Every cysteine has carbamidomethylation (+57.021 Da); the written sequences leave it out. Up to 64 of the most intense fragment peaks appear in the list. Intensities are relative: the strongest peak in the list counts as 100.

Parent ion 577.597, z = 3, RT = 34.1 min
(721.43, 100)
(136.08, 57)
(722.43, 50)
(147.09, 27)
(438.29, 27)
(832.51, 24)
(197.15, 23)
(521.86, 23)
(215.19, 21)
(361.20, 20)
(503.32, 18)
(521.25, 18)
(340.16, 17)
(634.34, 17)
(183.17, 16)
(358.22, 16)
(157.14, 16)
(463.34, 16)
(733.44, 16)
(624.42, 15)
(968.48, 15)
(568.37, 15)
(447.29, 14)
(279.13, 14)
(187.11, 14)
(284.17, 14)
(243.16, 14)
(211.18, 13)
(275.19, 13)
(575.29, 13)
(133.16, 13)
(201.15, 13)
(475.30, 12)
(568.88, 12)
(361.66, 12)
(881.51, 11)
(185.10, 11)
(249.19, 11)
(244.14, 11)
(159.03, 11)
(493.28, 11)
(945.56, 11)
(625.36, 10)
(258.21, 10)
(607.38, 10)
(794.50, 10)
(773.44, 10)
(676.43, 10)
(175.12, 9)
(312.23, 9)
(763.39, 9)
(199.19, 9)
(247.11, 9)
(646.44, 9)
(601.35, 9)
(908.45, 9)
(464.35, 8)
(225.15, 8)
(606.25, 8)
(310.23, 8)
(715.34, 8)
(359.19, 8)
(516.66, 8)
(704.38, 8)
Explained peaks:
y1 +K: 147.09
y2 +Q: 275.19
y3 +Y: 438.29
y4 +W: 624.42
y5 +P: 721.43
y6 +C: 881.51
y7 +S: 968.48
b2 +EI: 243.16
b3 +D: 358.22
b4 +Y: 521.25
b5 +L: 634.34
b6 +E: 763.39
y2-NH3: 258.21
y4-NH3: 607.38
y5-NH3: 704.38
b2-H2O: 225.15
b3-H2O: 340.16
a2: 215.19
a4: 493.28
imm. Y: 136.08
imm. W: 159.03
y5+i: 722.43
Potential peptides:
- EIDYLESCPWYQK: 0.99
Modifications: only the fixed ones
Formula: C79H111N17O25S
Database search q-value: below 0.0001
Source protein: Hemerythrin-like domain-containing protein (Nmar_1353, A9A2L0)
Residues: 168-180
Precursor neutral mass: 1729.769 Da
Residues the ladder does not order: E1-I2

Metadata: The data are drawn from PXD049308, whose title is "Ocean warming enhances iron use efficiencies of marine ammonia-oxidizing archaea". The sample under study is from Nitrosopumilus maritimus SCM1. Mid-exponential cells; proteins extracted by modified bead-beating method, trypsin digested; LC-MS/MS on Dionex nanoLC coupled to Thermo Orbitrap Fusion. Experimental condition: strain: SCM1; material: whole cells; medium: trace metal clean medium with 1 mM ammonia. Cleaved with trypsin. Measured on Orbitrap Fusion. Fragment tolerance: 0.5 m/z.